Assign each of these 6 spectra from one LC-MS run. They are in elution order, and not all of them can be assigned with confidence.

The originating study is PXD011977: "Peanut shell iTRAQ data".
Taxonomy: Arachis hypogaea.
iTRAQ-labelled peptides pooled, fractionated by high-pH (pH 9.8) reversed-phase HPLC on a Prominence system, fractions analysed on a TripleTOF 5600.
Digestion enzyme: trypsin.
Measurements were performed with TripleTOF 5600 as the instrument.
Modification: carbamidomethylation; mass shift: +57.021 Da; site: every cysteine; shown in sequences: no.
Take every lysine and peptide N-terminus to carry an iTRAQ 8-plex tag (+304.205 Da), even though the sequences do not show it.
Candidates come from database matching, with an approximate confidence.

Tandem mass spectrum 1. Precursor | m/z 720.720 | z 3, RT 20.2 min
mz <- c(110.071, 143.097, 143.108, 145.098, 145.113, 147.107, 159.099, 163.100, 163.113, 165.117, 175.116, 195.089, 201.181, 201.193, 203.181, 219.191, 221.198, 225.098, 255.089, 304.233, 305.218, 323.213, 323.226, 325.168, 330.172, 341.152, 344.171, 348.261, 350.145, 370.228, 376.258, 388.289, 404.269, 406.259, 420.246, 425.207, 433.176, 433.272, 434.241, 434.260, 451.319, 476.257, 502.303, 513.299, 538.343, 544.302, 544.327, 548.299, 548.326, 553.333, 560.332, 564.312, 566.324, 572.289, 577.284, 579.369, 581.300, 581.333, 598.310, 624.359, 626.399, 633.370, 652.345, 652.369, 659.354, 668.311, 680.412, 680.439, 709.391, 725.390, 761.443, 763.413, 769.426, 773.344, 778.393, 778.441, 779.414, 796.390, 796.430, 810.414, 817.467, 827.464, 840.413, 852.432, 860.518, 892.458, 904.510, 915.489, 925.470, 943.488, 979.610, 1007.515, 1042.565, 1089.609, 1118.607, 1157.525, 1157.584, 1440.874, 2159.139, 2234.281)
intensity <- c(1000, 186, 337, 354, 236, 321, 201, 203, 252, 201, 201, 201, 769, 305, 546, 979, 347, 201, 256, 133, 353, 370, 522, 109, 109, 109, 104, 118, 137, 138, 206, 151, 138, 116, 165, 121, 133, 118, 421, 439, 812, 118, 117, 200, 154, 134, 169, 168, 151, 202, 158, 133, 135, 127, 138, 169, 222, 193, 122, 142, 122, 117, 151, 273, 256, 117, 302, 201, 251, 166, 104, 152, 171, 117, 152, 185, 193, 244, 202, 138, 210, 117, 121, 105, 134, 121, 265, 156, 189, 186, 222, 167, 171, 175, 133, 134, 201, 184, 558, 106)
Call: EFAGSFVN[Deamidated]VSHTQK
Estimated confidence: 0.99
Other candidates: none
Calculated monoisotopic mass: 2159.1472 Da
Bond coverage: 12 of 13
Observed mass: 2159.138 Da
Matched peaks: 110.071: Imm-H, 305.218: cleaved tag, 406.259: a1, 434.260: b1, 451.319: y1, 502.303: y6(2+), 553.333: a2, 579.369: y2, 581.333: b2, 624.359: a3, 652.369: b3, 680.412: y3, 709.391: b4, 778.393: b5-18, 796.430: b5, 904.510: y5, 925.470: b6-18, 943.488: b6, 1042.565: b7, 1118.607: y7, 1157.584: b8

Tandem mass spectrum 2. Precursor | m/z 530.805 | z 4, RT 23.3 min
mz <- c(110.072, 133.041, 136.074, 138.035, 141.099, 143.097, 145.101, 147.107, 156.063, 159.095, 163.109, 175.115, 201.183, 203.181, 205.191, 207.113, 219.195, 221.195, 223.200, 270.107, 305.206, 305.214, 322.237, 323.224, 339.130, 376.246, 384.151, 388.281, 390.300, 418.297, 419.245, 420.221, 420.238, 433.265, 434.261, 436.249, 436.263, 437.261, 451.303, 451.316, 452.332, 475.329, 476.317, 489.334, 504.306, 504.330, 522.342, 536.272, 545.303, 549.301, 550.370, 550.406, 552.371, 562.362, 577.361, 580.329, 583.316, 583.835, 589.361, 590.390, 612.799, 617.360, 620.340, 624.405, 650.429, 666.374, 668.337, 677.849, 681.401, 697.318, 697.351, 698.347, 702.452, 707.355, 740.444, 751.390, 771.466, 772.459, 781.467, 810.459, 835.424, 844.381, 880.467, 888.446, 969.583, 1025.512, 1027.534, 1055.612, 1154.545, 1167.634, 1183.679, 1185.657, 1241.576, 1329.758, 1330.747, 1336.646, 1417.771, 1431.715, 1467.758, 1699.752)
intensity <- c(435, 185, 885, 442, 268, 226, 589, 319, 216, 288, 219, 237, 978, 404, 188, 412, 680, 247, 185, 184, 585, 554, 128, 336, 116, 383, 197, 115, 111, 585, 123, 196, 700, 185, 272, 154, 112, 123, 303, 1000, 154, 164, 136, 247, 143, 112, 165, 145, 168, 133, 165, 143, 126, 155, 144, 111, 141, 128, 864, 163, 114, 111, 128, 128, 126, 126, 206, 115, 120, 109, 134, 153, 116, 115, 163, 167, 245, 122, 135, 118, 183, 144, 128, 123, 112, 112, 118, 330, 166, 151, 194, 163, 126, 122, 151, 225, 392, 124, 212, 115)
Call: LGNLSFQSYRPTK selected as M+1
Estimated confidence: 0.75
Other candidates: LGNLSFQ[Deamidated]SYRPTK (0.20)
The 1 Da shift has two readings: isotope or deamidation.
Protein: Cytochrome f (petA, A0A191UJ85)
Observed mass: 2119.191 Da (M+1 peak)
Matched peaks (top candidate): 136.074: Imm-Y, 305.214: cleaved tag, 390.300: a1, 418.297: b1, 451.316: y1, 552.371: y2, 583.835: y7-17(2+), 589.361: b3, 702.452: b4, 771.466: b5-18, 772.459: b5-17, 1055.612: y6, 1183.679: y7, 1330.747: y8, 1417.771: y9

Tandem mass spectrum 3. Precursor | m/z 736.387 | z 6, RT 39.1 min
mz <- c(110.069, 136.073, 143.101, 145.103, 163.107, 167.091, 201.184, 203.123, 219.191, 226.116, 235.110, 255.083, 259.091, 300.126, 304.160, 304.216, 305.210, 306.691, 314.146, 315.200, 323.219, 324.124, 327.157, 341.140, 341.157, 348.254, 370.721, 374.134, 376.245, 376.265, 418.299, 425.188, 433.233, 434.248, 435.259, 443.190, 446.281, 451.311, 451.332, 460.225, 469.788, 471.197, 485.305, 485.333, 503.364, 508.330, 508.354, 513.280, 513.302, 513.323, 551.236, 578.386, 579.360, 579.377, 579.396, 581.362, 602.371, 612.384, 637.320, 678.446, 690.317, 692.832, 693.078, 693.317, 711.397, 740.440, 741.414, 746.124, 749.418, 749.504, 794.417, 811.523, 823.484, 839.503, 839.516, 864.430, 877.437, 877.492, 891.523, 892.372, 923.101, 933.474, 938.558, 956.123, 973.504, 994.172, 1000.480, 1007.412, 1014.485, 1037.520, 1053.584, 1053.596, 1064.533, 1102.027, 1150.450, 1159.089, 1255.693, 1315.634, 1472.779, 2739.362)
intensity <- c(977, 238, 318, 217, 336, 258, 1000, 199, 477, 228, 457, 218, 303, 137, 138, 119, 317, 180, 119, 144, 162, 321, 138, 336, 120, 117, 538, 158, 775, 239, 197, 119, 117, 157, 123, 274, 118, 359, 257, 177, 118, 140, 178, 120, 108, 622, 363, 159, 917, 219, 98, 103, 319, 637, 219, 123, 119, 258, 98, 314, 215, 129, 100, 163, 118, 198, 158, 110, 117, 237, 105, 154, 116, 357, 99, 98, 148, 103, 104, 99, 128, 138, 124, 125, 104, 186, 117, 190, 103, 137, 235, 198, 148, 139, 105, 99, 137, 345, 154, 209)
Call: AHVQVVDSN[Deamidated]GDRVFDEELQEGHVLVVPQNFAVAGK selected as M+1
Estimated confidence: 0.60
Other candidates: AHVQVVDSN[Deamidated]GDRVFDEELQEGHVLVVPQN[Deamidated]FAVAGK (0.20); AHVQVVDSN[Deamidated]GDRVFDEELQEGHVLVVPQ[Deamidated]NFAVAGK (0.05)
Observed mass: 4412.278 Da (M+1 peak)
Matched peaks (top candidate): 110.069: Imm-H, 305.210: cleaved tag, 306.691: b3(2+), 348.254: a1, 370.721: b4(2+), 376.245: b1, 451.311: y1, 469.788: b6(2+), 485.305: a2, 508.330: y2, 513.302: b2, 579.377: y3, 612.384: b3, 678.446: y4, 740.440: b4, 839.503: b5, 877.437: b21(3+), 923.101: b22(3+), 938.558: b6, 956.123: b23(3+), 1037.520: b16(2+), 1053.596: b7, 1102.027: b17(2+), 1315.634: b21(2+)

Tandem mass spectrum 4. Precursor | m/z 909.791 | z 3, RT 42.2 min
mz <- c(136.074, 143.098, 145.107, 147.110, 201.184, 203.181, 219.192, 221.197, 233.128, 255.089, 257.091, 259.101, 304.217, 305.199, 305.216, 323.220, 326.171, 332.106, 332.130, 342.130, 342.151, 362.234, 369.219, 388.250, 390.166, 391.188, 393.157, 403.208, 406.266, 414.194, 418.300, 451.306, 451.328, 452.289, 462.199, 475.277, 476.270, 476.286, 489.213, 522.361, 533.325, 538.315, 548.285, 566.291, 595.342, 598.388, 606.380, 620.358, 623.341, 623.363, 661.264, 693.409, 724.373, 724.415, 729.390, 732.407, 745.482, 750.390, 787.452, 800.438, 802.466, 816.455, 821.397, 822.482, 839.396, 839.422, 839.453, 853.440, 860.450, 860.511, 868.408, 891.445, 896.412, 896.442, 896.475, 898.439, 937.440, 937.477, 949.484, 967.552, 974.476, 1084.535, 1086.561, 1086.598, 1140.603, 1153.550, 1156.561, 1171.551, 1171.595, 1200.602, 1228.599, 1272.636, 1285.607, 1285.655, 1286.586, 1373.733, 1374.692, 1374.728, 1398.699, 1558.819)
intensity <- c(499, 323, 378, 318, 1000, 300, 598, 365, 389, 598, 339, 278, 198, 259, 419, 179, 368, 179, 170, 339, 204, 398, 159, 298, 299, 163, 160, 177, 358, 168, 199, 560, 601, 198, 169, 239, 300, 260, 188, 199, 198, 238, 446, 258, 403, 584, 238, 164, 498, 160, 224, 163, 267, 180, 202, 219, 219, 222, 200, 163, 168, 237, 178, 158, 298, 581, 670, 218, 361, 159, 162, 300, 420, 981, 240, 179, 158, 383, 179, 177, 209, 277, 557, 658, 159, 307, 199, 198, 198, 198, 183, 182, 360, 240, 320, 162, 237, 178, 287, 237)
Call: GNFTDGPYEIQNPEDFFK selected as M+1
Estimated confidence: 0.98
Other candidates: none
Calculated monoisotopic mass: 2725.3485 Da
Bond coverage: 11 of 17
Observed mass: 2726.351 Da (M+1 peak)
Matched peaks: 136.074: Imm-Y, 342.130: internal PED, 362.234: b1, 390.166: internal PYE, 476.270: b2, 595.342: a3, 598.388: y2, 623.341: b3, 821.397: b5-18, 839.422: b5, 896.442: b6, 1086.561: y6, 1156.561: b8, 1200.602: y7, 1285.607: b9, 1398.699: b10

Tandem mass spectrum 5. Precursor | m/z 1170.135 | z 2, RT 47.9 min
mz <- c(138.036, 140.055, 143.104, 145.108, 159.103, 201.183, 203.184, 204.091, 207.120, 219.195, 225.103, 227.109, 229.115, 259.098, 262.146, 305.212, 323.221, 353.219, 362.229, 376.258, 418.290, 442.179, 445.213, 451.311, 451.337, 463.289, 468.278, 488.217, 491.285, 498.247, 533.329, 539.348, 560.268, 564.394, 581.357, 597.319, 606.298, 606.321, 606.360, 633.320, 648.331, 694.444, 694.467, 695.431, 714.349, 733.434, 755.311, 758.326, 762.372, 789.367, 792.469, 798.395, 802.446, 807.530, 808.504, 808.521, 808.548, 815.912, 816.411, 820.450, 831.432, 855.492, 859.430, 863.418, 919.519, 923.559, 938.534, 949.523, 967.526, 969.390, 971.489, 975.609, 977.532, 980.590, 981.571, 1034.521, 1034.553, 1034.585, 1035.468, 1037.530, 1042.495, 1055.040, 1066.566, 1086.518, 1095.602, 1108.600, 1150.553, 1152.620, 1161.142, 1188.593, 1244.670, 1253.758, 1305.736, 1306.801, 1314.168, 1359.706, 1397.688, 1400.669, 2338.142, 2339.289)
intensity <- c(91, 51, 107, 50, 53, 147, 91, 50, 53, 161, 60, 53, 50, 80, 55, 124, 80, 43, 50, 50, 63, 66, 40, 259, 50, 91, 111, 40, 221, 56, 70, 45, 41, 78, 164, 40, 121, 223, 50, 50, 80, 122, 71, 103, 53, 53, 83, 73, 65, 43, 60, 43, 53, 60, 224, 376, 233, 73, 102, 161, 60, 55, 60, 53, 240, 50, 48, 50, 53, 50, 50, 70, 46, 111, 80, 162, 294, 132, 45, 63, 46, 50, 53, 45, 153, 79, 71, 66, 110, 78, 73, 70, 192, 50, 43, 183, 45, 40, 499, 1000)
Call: WN[Deamidated]TIVDPLN[Deamidated]GDPFIK
Estimated confidence: 0.99
Other candidates: none
Calculated monoisotopic mass: 2338.2670 Da
Bond coverage: 11 of 14
Observed mass: 2338.255 Da
Matched peaks: 305.212: cleaved tag, 451.311: y1, 463.289: a1, 491.285: b1, 564.394: y2, 606.321: b2, 694.444: y3-17, 802.446: b4-18, 808.521: y4, 820.450: b4, 919.519: b5, 923.559: y5, 980.590: y6, 1034.553: b6, 1095.602: y7, 1161.142: precursor-18(2+), 1244.670: b8, 1305.736: y9, 1359.706: b9

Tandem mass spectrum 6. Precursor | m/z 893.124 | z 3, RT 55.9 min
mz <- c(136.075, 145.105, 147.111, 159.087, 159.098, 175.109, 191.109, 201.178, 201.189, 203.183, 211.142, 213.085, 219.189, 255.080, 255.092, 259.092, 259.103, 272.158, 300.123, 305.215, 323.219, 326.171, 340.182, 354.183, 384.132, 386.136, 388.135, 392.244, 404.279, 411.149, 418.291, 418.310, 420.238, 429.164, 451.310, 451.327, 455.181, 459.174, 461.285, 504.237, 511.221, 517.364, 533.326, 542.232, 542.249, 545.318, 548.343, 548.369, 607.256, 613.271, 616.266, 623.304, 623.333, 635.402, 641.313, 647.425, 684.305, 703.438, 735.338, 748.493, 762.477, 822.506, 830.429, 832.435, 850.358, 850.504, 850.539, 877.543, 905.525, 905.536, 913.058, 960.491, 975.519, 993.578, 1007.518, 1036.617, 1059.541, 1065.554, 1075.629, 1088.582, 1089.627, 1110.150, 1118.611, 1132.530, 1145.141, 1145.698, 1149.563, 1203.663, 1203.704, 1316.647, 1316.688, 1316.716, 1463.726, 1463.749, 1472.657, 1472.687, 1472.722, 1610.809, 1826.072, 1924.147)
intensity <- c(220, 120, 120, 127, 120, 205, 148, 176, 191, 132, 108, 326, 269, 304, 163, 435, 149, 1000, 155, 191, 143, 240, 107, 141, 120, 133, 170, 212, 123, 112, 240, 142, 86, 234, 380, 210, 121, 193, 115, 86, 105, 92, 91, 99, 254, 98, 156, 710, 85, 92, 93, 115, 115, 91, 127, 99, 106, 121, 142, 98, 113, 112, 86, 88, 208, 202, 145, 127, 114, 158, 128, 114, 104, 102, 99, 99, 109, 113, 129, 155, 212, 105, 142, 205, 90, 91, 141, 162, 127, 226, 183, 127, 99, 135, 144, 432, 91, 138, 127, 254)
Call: LVWFPGAQPPEWLDGSMIGDR selected as M+2
Estimated confidence: 0.85
Other candidates: none
Calculated monoisotopic mass: 2674.3520 Da
Bond coverage: 8 of 20
Protein: Chlorophyll a-b binding protein, chloroplastic (Ahy_A10g049736, A0A444X279)
Observed mass: 2676.350 Da (M+2 peak)
Matched peaks: 159.087: Imm-W, 418.291: b1, 517.364: b2, 703.438: b3, 735.338: y7, 822.506: a4, 850.358: y8, 850.504: b4, 1075.629: b7, 1132.530: y10-17, 1203.663: b8, 1472.687: y13